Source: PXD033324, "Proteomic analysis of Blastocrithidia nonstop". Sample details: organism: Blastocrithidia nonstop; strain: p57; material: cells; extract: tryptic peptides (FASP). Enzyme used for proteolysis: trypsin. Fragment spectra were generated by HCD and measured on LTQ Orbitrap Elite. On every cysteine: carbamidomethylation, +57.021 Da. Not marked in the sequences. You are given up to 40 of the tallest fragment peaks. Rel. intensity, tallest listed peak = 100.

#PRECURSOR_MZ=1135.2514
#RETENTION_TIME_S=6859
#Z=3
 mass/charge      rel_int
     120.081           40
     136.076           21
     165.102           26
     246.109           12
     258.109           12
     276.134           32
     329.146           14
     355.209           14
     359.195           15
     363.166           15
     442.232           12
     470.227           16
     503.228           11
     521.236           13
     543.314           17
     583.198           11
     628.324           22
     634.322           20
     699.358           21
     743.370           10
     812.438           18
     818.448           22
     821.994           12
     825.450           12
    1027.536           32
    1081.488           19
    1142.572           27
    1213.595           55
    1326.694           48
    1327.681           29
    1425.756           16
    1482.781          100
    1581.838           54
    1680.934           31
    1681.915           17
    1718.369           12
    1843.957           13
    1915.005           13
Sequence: FQSSAILAIQEATEAYVVGVLADTNLACIHAK [near certain, 99%]
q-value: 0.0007; Precursor neutral mass: 3402.732 Da
Matched peaks:
  1482.781 y14
  1213.595 y11
  1581.838 y15
  1326.694 y12
  120.081 Imm-F
  1027.536 y9
  276.134 b2
  1680.934 y16
  1142.572 y10
  818.448 b8
  628.324 y5
  699.358 y6
  136.076 Imm-Y
  634.322 b6
  812.438 y7
  1425.756 y13
  363.166 b3
  359.195 int. SSAI
  329.146 int. QEA
  355.209 y3
  1915.005 y18
  1843.957 y17
  521.236 b5
  442.232 int. AIQE
  246.109 int. SSA
  258.109 int. QE
  503.228 b5-H2O